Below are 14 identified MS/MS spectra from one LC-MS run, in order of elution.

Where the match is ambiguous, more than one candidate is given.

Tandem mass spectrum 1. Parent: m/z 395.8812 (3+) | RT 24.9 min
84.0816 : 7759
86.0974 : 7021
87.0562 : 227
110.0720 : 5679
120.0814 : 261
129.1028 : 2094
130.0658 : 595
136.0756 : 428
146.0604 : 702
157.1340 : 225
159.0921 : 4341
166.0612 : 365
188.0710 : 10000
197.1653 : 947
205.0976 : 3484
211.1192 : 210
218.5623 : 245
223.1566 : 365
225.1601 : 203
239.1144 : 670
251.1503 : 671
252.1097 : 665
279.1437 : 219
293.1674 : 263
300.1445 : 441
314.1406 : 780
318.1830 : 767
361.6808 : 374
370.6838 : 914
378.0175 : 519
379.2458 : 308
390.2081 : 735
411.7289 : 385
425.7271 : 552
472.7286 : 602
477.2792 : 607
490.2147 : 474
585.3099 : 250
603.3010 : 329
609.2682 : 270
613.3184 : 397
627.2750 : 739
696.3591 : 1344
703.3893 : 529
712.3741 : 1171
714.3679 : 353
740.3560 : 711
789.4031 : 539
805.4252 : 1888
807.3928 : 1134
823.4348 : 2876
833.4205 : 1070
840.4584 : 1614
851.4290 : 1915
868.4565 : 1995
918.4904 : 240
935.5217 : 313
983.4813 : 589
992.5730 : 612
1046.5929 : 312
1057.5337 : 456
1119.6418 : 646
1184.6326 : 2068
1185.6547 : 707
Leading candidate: KIHNHTHIW
How sure: 0.99
Other contenders: none in contention
Mods: none | Precursor mass error: +1.2 ppm | Protein: Pre-mRNA-splicing factor SLU7 (SLU7, O95391)
Fragment ions:
  84.0816 immonium K-NH3
  86.0974 immonium L/I
  87.0562 immonium N
  110.0720 immonium H
  159.0921 immonium W
  205.0976 y1
  225.1601 b2-NH3
  318.1830 y2
  379.2458 b3
  390.2081 prec-NH3+++
  425.7271 b7-H2O++
  472.7286 y7++
  490.2147 internal-HNHT
  613.3184 b5-NH3
  714.3679 b6-NH3
  807.3928 y6
  840.4584 a7
  851.4290 b7-NH3
  868.4565 b7
  1057.5337 y8

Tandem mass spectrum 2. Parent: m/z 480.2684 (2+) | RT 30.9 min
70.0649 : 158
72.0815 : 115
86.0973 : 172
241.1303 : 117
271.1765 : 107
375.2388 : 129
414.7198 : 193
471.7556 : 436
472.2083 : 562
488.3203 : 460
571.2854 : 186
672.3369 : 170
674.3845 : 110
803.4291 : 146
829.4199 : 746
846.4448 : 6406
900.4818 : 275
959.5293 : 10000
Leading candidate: READVTRI
How sure: 0.90
Other contenders: none in contention
Mods: none | Precursor mass error: +2.8 ppm | Protein: Poly [ADP-ribose] polymerase tankyrase-2 (TNKS2, Q9H2K2)
Fragment ions:
  72.0815 immonium V
  86.0973 immonium L/I
  271.1765 y2-NH3
  414.7198 b7++
  471.7556 prec-NH3++
  488.3203 y4
  571.2854 b5
  672.3369 b6
  674.3845 y6
  803.4291 y7
  959.5293 prec

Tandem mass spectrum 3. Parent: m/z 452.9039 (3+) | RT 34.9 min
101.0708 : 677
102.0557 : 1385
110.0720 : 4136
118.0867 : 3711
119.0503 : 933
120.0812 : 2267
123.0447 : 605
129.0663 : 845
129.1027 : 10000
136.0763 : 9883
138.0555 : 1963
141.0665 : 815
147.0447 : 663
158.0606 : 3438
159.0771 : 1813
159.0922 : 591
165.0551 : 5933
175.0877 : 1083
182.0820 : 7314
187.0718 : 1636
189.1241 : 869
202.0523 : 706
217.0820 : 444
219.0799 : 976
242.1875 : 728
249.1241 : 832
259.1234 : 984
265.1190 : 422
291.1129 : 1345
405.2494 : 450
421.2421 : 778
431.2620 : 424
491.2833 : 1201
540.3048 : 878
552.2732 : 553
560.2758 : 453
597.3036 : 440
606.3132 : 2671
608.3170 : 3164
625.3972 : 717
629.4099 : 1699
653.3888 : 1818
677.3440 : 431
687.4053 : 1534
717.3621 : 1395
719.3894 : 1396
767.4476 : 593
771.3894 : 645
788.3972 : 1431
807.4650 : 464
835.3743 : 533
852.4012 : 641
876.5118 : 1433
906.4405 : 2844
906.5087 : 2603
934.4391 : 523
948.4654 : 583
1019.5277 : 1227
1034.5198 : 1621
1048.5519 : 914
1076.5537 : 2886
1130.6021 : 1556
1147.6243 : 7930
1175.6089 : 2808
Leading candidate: KLYESQNRGVY
How sure: 0.99
Other contenders: none in contention
Mods: none | Precursor mass error: +4.8 ppm | Protein: Histone-lysine N-methyltransferase 2C (KMT2C, Q8NEZ4)
Fragment ions:
  101.0708 immonium Q
  102.0557 immonium E
  136.0763 immonium Y
  182.0820 y1
  242.1875 b2
  405.2494 b3
  608.3170 y5
  934.4391 y8-H2O
  1019.5277 b8
  1048.5519 a9
  1076.5537 b9
  1147.6243 a10
  1175.6089 b10

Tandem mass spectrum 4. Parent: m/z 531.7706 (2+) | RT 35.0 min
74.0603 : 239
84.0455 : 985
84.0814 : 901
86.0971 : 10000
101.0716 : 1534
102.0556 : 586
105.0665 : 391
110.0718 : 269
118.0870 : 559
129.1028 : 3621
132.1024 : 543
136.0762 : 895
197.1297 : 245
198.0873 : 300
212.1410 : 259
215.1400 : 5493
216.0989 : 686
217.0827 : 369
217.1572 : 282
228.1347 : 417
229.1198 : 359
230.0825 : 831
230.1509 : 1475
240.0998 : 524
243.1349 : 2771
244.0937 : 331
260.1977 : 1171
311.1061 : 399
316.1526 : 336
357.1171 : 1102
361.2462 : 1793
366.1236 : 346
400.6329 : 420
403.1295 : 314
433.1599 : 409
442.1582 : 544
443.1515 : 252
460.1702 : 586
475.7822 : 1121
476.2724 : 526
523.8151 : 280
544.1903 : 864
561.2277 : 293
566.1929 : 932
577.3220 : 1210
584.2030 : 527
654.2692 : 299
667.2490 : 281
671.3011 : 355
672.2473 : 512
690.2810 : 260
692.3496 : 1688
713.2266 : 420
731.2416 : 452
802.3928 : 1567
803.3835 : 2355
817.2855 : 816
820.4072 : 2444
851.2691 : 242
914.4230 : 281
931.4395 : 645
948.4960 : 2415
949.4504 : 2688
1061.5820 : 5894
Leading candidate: IEQDTDTKI
How sure: 0.99
Other contenders: none in contention
Mods: none | Precursor mass error: +2.4 ppm | Protein: Insulin-like growth factor 2 mRNA-binding protein 3 (IGF2BP3, O00425)
Fragment ions:
  74.0603 immonium T
  84.0455 immonium E-H2O
  84.0814 immonium K-NH3
  86.0971 immonium L/I
  101.0716 immonium Q
  102.0556 immonium E
  132.1024 y1
  212.1410 internal-TK-H2O
  215.1400 a2
  216.0989 internal-QD-CO
  217.0827 internal-DT
  230.1509 internal-TK
  243.1349 b2
  244.0937 internal-QD
  260.1977 y2
  361.2462 y3
  433.1599 internal-DTDT
  460.1702 internal-QDTD
  476.2724 y4
  577.3220 y5
  692.3496 y6
  802.3928 y7-H2O
  803.3835 y7-NH3
  820.4072 y7
  931.4395 b8
  949.4504 y8

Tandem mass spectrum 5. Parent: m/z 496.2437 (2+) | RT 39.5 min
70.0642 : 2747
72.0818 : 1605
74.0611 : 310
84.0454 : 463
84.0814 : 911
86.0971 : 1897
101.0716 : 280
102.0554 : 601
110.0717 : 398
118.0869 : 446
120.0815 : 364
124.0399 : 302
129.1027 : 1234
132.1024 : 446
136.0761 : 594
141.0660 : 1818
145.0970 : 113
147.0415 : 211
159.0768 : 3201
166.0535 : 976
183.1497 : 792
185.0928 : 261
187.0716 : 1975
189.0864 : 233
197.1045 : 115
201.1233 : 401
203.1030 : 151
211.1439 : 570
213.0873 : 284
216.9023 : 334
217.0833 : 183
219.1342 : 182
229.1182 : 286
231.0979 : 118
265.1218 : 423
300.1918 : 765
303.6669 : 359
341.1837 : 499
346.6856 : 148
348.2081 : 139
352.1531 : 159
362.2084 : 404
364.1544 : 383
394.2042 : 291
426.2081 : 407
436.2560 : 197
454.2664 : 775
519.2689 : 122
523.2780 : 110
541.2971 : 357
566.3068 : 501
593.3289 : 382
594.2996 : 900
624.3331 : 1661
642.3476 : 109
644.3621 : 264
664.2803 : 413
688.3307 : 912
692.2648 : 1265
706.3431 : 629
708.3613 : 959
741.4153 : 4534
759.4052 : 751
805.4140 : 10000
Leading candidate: GEPDKLSM(+15.99)V
How sure: 0.99
Other contenders: none in contention
Mods: oxidation on M8 | Precursor mass error: +3.7 ppm | Protein: [F-actin]-monooxygenase MICAL3 (MICAL3, Q7RTP6)
Fragment ions:
  70.0642 immonium P
  72.0818 immonium V
  84.0454 immonium E-H2O
  84.0814 immonium K-NH3
  86.0971 immonium L/I
  102.0554 immonium E
  118.0869 y1
  159.0768 a2
  185.0928 internal-PD-CO
  187.0716 b2
  201.1233 y2-CH4SO
  213.0873 internal-PD
  265.1218 y2
  341.1837 internal-PDK
  352.1531 y3
  394.2042 y7-H2O++
  454.2664 internal-PDKL
  541.2971 internal-PDKLS
  593.3289 y5
  644.3621 y6-CH4SO
  688.3307 internal-PDKLSM(+15.99)
  708.3613 y6
  741.4153 y7-CH4SO
  805.4140 y7

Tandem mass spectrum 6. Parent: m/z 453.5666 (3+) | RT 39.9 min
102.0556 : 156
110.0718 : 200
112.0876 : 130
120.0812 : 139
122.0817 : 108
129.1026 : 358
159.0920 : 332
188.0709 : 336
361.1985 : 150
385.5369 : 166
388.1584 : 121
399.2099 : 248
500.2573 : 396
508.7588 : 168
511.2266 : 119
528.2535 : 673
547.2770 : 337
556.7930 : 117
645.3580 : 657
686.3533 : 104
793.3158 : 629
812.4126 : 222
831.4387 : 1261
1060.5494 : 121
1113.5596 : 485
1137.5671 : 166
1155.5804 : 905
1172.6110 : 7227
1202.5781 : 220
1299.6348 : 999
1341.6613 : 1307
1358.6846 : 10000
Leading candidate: RQNEQRWRW
How sure: 0.90
Other contenders: none in contention
Mods: none | Precursor mass error: +2.0 ppm | Protein: Transient receptor potential cation channel subfamily M member 8 (TRPM8, Q7Z2W7)
Fragment ions:
  102.0556 immonium E
  112.0876 immonium R-NH3
  159.0920 immonium W
  361.1985 y2
  399.2099 b3
  500.2573 a4
  511.2266 b4-NH3
  528.2535 b4
  547.2770 y3
  686.3533 y4-NH3
  812.4126 b6
  831.4387 y5
  1137.5671 b8-NH3
  1202.5781 y8
  1358.6846 prec

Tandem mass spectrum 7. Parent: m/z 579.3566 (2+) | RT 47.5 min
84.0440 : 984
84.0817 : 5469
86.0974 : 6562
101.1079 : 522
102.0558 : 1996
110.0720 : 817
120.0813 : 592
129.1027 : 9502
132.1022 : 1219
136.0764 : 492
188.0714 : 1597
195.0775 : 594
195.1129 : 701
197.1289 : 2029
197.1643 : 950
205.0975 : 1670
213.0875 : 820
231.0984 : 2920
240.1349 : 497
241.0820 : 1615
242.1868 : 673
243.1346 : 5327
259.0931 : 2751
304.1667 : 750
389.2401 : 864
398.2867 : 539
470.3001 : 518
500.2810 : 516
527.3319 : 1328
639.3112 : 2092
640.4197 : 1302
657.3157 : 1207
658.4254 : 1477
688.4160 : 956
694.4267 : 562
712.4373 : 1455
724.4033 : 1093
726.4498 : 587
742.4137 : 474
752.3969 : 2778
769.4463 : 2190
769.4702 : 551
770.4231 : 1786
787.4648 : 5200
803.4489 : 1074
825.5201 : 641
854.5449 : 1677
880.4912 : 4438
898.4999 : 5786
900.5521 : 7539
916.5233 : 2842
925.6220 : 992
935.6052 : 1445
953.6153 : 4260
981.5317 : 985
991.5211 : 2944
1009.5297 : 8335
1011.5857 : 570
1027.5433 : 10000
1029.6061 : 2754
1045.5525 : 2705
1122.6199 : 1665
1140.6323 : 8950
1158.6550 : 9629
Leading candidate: KLLDAKGKVW
How sure: 0.99
Other contenders: none in contention
Mods: none | Precursor mass error: +1.6 ppm | Protein: Epidermal growth factor receptor kinase substrate 8 (EPS8, Q12929)
Fragment ions:
  84.0817 immonium K-NH3
  86.0974 immonium L/I
  101.1079 a1
  205.0975 y1
  242.1868 b2
  304.1667 y2
  470.3001 b4
  688.4160 y6
  726.4498 b7
  803.4489 y7
  854.5449 b8
  916.5233 y8
  925.6220 a9
  935.6052 b9-H2O
  953.6153 b9
  1011.5857 y9-H2O
  1029.6061 y9

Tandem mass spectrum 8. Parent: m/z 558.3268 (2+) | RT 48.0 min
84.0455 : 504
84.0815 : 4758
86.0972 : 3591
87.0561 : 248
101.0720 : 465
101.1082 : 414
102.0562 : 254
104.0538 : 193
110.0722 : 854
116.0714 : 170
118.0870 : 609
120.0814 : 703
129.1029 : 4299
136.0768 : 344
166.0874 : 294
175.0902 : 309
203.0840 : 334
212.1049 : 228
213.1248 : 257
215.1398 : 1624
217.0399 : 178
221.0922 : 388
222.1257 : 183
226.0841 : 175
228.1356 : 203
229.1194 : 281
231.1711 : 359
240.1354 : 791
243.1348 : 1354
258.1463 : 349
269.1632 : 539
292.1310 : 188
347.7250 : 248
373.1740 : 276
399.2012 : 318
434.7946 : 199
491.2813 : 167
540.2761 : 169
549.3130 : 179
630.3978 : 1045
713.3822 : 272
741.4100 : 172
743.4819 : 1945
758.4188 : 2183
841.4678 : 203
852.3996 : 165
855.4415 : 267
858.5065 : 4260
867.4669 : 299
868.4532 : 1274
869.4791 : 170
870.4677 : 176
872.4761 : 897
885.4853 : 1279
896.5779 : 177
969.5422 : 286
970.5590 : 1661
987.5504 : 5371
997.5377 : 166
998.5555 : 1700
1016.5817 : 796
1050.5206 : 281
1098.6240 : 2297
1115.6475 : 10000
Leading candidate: KEDLARATLV
How sure: 0.99
Other contenders: none in contention
Mods: none | Precursor mass error: +4.0 ppm
Fragment ions:
  84.0455 immonium E-H2O
  84.0815 immonium K-NH3
  86.0972 immonium L/I
  101.1082 a1
  102.0562 immonium E
  118.0870 y1
  231.1711 y2
  240.1354 b2-H2O
  258.1463 b2
  373.1740 b3
  540.2761 b5-NH3
  630.3978 y6
  743.4819 y7
  858.5065 y8
  867.4669 b8-H2O
  868.4532 b8-NH3
  885.4853 b8
  969.5422 y9-H2O
  987.5504 y9
  1115.6475 prec

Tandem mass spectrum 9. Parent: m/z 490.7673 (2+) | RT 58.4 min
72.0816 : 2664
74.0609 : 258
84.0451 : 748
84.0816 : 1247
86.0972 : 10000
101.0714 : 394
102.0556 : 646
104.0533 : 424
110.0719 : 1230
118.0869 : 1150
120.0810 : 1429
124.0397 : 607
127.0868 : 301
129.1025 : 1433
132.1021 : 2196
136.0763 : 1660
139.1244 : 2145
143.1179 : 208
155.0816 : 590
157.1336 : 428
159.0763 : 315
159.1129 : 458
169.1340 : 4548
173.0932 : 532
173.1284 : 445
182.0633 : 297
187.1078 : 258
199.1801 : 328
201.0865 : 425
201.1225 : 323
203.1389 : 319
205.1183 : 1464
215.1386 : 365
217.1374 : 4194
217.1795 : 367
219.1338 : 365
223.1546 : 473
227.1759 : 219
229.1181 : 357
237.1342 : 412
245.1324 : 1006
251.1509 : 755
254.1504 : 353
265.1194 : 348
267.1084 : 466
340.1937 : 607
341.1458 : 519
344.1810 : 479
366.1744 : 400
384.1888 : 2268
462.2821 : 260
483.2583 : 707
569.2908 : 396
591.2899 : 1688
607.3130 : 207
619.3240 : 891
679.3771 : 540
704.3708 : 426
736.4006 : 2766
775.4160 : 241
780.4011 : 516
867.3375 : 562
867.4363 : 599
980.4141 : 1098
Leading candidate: LMGPVVHEV
How sure: 0.99
Other contenders: none in contention
Mods: none | Precursor mass error: +4.0 ppm | Protein: Pericentrin (PCNT, O95613)
Fragment ions:
  72.0816 immonium V
  84.0451 immonium E-H2O
  86.0972 immonium L/I
  102.0556 immonium E
  104.0533 immonium M
  110.0719 immonium H
  118.0869 y1
  127.0868 internal-GP-CO
  155.0816 internal-GP
  217.1374 a2
  229.1181 y2-H2O
  237.1342 internal-VH
  245.1324 b2
  254.1504 internal-GPV
  267.1084 internal-HE
  340.1937 y6++
  366.1744 y3-H2O
  384.1888 y3
  483.2583 y4
  679.3771 y6
  736.4006 y7
  867.4363 y8

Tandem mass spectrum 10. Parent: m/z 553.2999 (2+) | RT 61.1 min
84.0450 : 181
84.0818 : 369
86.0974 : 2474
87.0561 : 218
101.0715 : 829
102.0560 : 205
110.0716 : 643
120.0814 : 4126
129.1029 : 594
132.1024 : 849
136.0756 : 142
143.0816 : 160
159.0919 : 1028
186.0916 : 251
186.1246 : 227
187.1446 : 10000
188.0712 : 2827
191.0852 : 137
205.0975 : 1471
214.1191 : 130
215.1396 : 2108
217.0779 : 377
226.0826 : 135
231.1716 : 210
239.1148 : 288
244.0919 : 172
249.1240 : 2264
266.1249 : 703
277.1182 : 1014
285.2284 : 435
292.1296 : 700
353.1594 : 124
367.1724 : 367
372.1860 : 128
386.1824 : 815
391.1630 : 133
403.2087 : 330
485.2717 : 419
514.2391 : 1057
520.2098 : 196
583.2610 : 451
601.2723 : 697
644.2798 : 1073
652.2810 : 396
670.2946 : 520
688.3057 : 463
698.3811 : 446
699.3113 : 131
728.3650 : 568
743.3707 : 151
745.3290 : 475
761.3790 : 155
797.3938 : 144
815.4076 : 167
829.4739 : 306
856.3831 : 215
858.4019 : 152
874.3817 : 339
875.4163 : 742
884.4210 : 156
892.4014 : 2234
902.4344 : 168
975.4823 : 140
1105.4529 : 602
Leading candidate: FENEKINVI
How sure: 0.99
Other contenders: none in contention
Mods: none | Precursor mass error: +3.4 ppm | Protein: Inhibitor of Bruton tyrosine kinase (IBTK, Q9P2D0)
Fragment ions:
  84.0450 immonium E-H2O
  84.0818 immonium K-NH3
  86.0974 immonium L/I
  87.0561 immonium N
  102.0560 immonium E
  120.0814 immonium F
  132.1024 y1
  231.1716 y2
  249.1240 a2
  277.1182 b2
  372.1860 b6-H2O++
  391.1630 b3
  485.2717 internal-NEKI
  520.2098 b4
  743.3707 b6-H2O
  761.3790 b6
  829.4739 y7
  858.4019 b7-NH3
  875.4163 b7
Probably mixed in: TLFTHQSSW, charge 2, m/z 553.77; its peaks: y1 205.0975, b2 215.1396, y2 292.1296, y5 644.2798, y6 745.3290, b7 815.4076, y7 892.4014, b8 902.4344

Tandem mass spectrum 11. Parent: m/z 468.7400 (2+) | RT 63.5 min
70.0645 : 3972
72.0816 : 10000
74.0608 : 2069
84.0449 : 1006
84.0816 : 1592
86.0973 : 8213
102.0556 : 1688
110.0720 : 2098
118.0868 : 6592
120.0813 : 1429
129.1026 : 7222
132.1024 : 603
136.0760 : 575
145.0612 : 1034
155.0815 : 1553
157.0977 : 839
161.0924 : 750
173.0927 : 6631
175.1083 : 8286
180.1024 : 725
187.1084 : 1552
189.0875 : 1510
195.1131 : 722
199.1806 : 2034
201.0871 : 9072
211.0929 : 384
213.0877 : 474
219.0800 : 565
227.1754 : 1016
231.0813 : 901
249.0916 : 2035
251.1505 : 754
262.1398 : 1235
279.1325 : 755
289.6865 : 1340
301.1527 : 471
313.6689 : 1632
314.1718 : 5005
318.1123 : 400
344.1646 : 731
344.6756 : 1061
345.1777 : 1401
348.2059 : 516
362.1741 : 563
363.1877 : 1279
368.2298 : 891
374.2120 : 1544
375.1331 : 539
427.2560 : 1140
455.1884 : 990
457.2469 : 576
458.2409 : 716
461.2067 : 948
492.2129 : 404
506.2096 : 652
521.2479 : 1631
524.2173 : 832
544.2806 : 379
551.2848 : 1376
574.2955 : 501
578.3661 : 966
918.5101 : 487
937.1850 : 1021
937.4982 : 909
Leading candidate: AELLM(+15.99)TSGV
How sure: 0.99
Other contenders: none in contention
Mods: oxidation on M5 | Precursor mass error: +2.2 ppm
Fragment ions:
  72.0816 immonium V
  74.0608 immonium T
  84.0449 immonium E-H2O
  86.0973 immonium L/I
  102.0556 immonium E
  118.0868 y1
  145.0612 internal-SG
  157.0977 y2-H2O
  161.0924 internal-TS-CO
  173.0927 a2
  175.1083 y2
  189.0875 internal-TS
  199.1806 internal-LL-CO
  201.0871 b2
  227.1754 internal-LL
  231.0813 internal-M(+15.99)T-H2O
  249.0916 internal-M(+15.99)T
  262.1398 y3
  314.1718 b3
  344.1646 internal-LM(+15.99)T-H2O
  345.1777 y4-H2O
  362.1741 internal-LM(+15.99)T
  363.1877 y4
  374.2120 internal-LLM(+15.99)
  427.2560 b4
  492.2129 y5-H2O
  574.2955 b5

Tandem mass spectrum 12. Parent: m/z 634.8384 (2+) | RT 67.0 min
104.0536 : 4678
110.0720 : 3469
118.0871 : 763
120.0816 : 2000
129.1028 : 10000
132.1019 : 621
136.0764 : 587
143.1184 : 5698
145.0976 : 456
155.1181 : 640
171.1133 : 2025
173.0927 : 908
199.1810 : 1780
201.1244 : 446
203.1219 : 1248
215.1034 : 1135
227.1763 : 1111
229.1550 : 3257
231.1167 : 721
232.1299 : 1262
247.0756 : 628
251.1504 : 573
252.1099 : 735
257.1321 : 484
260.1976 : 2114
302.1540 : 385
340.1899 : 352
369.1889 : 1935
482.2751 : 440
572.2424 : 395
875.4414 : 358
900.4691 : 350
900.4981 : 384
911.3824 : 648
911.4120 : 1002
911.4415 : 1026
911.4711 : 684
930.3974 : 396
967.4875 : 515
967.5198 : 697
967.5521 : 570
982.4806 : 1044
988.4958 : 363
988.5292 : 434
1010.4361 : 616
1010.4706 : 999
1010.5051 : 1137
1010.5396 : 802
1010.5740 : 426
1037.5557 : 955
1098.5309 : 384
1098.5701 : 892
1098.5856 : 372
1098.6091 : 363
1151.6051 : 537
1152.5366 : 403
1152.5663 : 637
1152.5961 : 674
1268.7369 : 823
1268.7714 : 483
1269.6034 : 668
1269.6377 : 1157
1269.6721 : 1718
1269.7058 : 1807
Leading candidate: GLMDEKLLHNV
How sure: 0.99
Other contenders: none in contention
Mods: none | Precursor mass error: +2.2 ppm | Protein: Microtubule-actin cross-linking factor 1, isoforms 1/2/3/4/5 (MACF1, Q9UPN3)
Fragment ions:
  104.0536 immonium M
  110.0720 immonium H
  118.0871 y1
  143.1184 a2
  171.1133 b2
  215.1034 y2-NH3
  232.1299 y2
  302.1540 b3
  369.1889 y3
  482.2751 y4
  900.4981 b8
  967.5198 y8
  1037.5557 b9
  1098.5701 y9
  1151.6051 b10

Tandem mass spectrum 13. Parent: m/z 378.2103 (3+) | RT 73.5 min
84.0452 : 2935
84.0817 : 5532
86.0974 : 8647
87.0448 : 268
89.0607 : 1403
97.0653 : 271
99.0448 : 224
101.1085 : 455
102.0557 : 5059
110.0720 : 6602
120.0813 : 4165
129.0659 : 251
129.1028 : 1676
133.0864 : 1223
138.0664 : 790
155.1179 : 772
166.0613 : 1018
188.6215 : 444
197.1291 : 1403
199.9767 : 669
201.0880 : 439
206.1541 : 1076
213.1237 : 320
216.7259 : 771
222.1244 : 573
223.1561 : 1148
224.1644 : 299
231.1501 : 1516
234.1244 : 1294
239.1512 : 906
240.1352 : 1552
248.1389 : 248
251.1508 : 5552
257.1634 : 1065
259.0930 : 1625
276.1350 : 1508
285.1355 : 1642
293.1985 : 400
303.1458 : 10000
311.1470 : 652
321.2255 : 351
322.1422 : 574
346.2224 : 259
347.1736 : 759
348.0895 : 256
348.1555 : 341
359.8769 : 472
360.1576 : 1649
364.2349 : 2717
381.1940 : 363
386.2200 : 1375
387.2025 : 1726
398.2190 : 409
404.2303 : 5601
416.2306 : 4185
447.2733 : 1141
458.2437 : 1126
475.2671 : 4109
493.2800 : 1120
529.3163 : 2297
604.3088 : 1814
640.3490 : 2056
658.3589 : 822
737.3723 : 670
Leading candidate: KQFAEILHF
How sure: 0.99
Other contenders: none in contention
Mods: none | Precursor mass error: +1.2 ppm | Protein: CYFIP-related Rac1 interactor B (CYRIB, Q9NUQ9)
Fragment ions:
  84.0452 immonium E-H2O
  84.0817 immonium K-NH3
  86.0974 immonium L/I
  101.1085 a1
  102.0557 immonium E
  110.0720 immonium H
  120.0813 immonium F
  201.0880 internal-AE
  223.1561 internal-LH-CO
  239.1512 b2-H2O
  240.1352 b2-NH3
  248.1389 internal-QF-CO
  251.1508 internal-LH
  257.1634 b2
  276.1350 internal-QF
  285.1355 y2-H2O
  303.1458 y2
  347.1736 internal-QFA
  348.1555 internal-FAE
  364.2349 internal-ILH
  386.2200 b3-H2O
  387.2025 b3-NH3
  398.2190 y3-H2O
  404.2303 b3
  416.2306 y3
  447.2733 a4
  458.2437 b4-NH3
  475.2671 b4
  493.2800 internal-EILH
  529.3163 y4
  604.3088 b5
  640.3490 y5-H2O
  658.3589 y5

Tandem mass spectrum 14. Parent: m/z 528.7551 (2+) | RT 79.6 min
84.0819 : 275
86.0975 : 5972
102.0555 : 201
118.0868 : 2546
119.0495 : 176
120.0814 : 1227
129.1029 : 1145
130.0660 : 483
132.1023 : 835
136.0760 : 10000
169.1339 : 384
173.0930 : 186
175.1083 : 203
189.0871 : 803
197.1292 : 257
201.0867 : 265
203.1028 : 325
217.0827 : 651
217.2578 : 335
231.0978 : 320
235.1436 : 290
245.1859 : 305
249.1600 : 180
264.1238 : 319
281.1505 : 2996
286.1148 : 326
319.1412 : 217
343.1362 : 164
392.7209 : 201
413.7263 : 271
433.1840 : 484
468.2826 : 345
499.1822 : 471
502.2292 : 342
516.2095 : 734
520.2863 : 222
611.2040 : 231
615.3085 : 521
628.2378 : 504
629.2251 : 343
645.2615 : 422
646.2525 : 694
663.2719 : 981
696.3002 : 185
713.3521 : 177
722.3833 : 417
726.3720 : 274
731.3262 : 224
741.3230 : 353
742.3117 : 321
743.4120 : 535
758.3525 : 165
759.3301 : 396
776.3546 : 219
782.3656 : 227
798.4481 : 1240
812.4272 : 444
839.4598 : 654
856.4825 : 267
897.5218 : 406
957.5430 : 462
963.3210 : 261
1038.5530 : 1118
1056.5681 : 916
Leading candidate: TENGNFLYV
How sure: 0.99
Other contenders: none in contention
Mods: none | Precursor mass error: +3.1 ppm | Protein: BLOC-3 complex member HPS1 (HPS1, Q92902)
Fragment ions:
  86.0975 immonium L/I
  102.0555 immonium E
  118.0868 y1
  120.0814 immonium F
  136.0760 immonium Y
  203.1028 a2
  231.0978 b2
  281.1505 y2
  286.1148 internal-NGN
  319.1412 internal-GNF
  433.1840 internal-NGNF
  499.1822 b5-NH3
  516.2095 b5
  645.2615 b6-H2O
  646.2525 b6-NH3
  663.2719 b6
  758.3525 b7-H2O
  759.3301 b7-NH3
  776.3546 b7

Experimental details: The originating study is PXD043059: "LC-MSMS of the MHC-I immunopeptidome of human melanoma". The analysed material came from Homo sapiens. Recorded for this sample: extract: MHC class I immunoprecipitated peptides. Prep note: protease digestion skipped. The data come from orbitrap.